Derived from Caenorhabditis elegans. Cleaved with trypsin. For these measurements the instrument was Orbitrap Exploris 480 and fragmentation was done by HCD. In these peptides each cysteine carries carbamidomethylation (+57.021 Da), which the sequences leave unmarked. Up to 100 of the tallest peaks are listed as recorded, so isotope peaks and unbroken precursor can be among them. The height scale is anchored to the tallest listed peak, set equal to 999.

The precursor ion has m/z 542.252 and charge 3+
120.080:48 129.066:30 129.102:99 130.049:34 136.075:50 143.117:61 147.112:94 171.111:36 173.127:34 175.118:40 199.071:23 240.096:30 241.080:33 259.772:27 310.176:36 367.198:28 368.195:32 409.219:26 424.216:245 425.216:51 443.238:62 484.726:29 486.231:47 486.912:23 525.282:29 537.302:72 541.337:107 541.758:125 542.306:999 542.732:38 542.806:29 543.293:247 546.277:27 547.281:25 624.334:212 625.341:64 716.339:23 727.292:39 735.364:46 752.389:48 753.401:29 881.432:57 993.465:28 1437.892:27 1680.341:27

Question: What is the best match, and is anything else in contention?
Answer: VANNSEEEQSIGGYK
Probability correct: 0.99
Other possibilities: none in contention

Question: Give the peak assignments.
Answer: 129.102 = y1-H2O, 136.075 = Y immonium, 143.117 = a2, 147.112 = y1, 171.111 = b2, 310.176 = y2, 367.198 = y3, 424.216 = y4, 425.216 = y4 iso1, 486.231 = b5, 537.302 = y5, 624.334 = y6, 625.341 = y6 iso1, 727.292 = b7-NH3, 735.364 = y7-NH3, 752.389 = y7, 881.432 = y8, 993.465 = y9-NH3